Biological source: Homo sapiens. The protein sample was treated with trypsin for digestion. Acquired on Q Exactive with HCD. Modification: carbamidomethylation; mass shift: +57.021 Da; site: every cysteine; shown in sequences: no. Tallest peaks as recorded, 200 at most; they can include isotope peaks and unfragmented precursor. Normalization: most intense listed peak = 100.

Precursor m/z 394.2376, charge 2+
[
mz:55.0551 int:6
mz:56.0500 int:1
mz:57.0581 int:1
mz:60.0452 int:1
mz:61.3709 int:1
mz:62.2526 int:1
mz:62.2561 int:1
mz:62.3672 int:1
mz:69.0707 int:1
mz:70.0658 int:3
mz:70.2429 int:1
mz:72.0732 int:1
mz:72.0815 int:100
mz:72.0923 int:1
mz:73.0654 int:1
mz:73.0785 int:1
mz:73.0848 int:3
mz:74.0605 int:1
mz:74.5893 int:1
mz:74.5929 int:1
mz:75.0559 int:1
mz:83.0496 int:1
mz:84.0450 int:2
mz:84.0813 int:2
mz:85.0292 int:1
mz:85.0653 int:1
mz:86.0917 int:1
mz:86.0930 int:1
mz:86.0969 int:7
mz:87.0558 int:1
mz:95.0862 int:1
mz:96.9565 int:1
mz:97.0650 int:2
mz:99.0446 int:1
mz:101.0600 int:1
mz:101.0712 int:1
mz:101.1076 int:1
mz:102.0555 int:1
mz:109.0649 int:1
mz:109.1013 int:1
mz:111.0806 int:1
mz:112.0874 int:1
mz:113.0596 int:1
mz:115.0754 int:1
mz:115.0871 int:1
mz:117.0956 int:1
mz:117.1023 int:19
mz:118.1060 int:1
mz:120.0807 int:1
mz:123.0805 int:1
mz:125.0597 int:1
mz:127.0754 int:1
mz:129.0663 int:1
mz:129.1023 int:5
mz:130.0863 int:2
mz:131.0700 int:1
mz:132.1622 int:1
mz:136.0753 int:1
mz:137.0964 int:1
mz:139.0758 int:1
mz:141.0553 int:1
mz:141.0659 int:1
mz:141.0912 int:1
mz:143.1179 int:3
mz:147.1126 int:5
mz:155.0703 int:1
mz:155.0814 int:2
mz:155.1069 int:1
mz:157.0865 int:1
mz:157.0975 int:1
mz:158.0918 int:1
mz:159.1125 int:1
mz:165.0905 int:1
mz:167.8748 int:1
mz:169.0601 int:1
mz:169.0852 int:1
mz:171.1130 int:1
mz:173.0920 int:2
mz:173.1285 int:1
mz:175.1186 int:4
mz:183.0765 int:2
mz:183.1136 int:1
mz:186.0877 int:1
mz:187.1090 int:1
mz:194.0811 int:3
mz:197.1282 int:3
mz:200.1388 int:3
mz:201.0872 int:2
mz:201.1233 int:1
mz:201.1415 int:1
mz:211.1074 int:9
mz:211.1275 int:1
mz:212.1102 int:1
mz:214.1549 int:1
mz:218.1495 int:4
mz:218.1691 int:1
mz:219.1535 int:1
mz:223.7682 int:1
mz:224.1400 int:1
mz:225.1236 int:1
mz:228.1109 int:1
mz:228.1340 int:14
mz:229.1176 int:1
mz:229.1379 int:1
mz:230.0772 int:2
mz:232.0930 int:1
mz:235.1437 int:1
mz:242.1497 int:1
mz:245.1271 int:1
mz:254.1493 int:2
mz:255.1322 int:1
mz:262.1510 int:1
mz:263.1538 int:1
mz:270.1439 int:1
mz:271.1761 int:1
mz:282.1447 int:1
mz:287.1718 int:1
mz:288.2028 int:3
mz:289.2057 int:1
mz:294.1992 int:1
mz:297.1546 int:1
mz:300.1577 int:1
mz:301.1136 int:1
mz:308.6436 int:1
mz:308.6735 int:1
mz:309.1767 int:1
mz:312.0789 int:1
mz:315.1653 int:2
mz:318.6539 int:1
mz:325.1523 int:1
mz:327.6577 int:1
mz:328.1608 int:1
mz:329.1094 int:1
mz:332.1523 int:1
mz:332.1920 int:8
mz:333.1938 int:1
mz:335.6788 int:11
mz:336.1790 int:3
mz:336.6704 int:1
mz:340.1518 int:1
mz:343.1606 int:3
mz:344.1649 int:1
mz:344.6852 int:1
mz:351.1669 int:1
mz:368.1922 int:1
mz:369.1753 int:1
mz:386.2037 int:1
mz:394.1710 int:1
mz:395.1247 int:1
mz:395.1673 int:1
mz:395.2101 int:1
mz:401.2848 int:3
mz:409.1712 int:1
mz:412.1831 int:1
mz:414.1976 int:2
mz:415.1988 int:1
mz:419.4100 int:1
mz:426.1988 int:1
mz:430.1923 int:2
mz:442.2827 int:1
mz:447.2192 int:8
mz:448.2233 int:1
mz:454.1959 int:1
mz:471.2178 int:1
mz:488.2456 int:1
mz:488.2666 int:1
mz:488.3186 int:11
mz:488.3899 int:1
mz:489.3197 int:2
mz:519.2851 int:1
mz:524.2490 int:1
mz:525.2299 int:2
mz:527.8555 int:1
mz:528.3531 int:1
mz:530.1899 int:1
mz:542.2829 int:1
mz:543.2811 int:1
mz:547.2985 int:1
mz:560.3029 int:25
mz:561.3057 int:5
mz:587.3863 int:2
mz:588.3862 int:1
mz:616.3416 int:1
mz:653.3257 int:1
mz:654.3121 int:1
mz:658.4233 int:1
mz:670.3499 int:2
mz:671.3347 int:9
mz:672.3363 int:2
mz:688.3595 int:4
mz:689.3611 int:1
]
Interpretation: EAVSLLR [0.75]
Observed mass: 786.461 Da
Assigned peaks: 60.05 Imm-S, 72.08 Imm-V, 84.05 Imm-E-H2O, 86.10 Imm-L/I, 102.06 a1+, 112.09 Imm-R-NH3, 143.12 int(AV-CO), 158.09 y1-NH3+, 159.11 int(VS-CO), 171.11 int(AV), 173.09 a2+, 173.13 int(SL-CO), 175.12 y1+, 183.08 b2-H2O+, 183.11 int(SL-H2O), 187.11 int(VS), 201.09 b2+, 201.12 int(SL), 271.18 y2-NH3+, 282.14 b3-H2O+, 288.20 y2+, 289.21 y2+ isotope, 294.20 y5++, 300.16 b3+, 369.18 b4-H2O+, 401.28 y3+, 488.32 y4+, 489.32 y4+ isotope, 587.39 y5+, 588.39 y5+ isotope, 658.42 y6+